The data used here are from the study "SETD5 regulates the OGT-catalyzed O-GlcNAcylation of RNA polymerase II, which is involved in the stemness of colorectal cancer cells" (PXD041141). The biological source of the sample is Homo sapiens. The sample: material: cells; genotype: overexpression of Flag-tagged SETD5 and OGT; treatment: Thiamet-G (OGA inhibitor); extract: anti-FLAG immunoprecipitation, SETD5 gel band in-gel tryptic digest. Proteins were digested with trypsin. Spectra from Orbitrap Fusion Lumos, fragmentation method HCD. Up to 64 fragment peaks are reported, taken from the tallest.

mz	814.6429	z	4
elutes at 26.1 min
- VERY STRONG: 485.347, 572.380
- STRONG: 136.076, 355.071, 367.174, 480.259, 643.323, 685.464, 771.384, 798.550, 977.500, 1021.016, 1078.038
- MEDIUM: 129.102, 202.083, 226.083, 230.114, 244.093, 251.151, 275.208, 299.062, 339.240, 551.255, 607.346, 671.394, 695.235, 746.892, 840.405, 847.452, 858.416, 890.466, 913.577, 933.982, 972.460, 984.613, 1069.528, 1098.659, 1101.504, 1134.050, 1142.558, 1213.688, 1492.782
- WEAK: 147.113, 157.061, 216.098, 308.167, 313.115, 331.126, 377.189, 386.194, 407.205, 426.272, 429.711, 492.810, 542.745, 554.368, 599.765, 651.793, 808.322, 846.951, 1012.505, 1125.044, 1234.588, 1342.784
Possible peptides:
* TQHLYQSNENSSSSSIC(triox)KDNADLLSPLKK - 85%
* none of these - 15%
Elemental formula: C134H219N39O53S
Calculated mass: 3254.5361 Da
Protein match: Histone-lysine N-methyltransferase SETD5 (SETD5, Q9C0A6)
Position in protein: 805-833
Organism: Homo sapiens
Peaks accounted for: 572.38 = y(5), 485.35 = y(4), 480.26 = b(4), 771.38 = b(6), 367.17 = b(3), 1021.02 = y(19)^2, 643.32 = b(5), 798.55 = y(7), 1078.04 = y(20)^2, 977.50 = y(18)^2, 685.46 = y(6), 136.08 = immonium Y, 913.58 = y(8), 129.10 = y(1)-18, 933.98 = y(17)^2, 1098.66 = y(10), 746.89 = y(13)^2, 275.21 = y(2), 858.42 = b(7), 339.24 = internal PLK, 671.39 = y(12)^2, 1213.69 = y(11), 202.08 = internal SN, 551.26 = b(9)^2, 972.46 = b(8), 1101.50 = b(9), 984.61 = y(9), 890.47 = y(16)^2, 840.41 = b(7)-18, 251.15 = internal HL, 230.11 = b(2), 244.09 = internal NE, 1134.05 = y(21)-17^2, 1142.56 = y(21)^2, 226.08 = internal NE-18, 1069.53 = y(20)-17^2, 847.45 = y(15)^2 isotope, 1492.78 = y(13), 607.35 = y(11)^2, 846.95 = y(15)^2, 313.12 = internal SNE-18, 147.11 = y(1), 331.13 = internal SNE, 599.77 = b(10)-17^2, 1012.51 = y(19)-17^2, 377.19 = b(6)-18^2, 216.10 = internal QS, 542.75 = b(9)-17^2, 554.37 = y(5)-18, 651.79 = b(11)^2, 386.19 = b(6)^2, 492.81 = y(9)^2, 426.27 = internal SPLK, 429.71 = b(7)^2, 1234.59 = y(23)-17^2